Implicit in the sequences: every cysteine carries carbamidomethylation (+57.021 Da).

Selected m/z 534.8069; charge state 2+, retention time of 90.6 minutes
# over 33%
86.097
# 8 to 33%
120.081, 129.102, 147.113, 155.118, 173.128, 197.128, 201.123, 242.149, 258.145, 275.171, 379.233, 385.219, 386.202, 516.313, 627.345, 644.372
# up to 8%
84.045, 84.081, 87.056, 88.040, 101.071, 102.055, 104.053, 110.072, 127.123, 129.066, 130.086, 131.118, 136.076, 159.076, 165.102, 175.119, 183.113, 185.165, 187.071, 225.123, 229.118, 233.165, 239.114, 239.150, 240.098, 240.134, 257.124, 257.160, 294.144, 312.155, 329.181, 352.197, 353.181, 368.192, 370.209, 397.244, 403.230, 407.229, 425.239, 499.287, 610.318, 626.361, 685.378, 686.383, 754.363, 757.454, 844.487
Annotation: 147.11 is y1, 275.17 is y2, 403.23 is y3, 516.31 is y4, 644.37 is y5, 757.45 is y6, 379.23 is y6²⁺, 844.49 is y7, 225.12 is b2, 312.16 is b3, 425.24 is b4, 129.10 is y1-H2O, 130.09 is y1-NH3, 257.16 is y2-H2O, 258.15 is y2-NH3, 385.22 is y3-H2O, 386.20 is y3-NH3, 499.29 is y4-NH3, 627.35 is y5-NH3, 294.14 is b3-H2O, 407.23 is b4-H2O, 84.05 is a1, 197.13 is a2, 397.24 is a4, 173.13 is int(LS-CO), 183.11 is int(LS-H2O), 201.12 is int(LS), 242.15 is int(IQ), 257.12 is int(QQ), 329.18 is int(SIQ), 370.21 is int(QLQ), 84.08 is K-NH3 immonium, 86.10 is L/I immonium, 101.07 is Q immonium
Best match: [-17.0265]-QLSIQLQQK
Match confidence: firm
Theoretical neutral mass: 1067.5975 Da | Error: +1.6 ppm | Share of listed intensity explained: 76% | Order not fixed by the main ion series: Q1-L2

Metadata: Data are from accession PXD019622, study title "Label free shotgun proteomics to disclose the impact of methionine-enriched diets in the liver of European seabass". Sample origin: Dicentrarchus labrax. Recorded for this sample: material: liver; time: 85 days of feeding. Protease used: trypsin. Acquisition instrument: Q Exactive.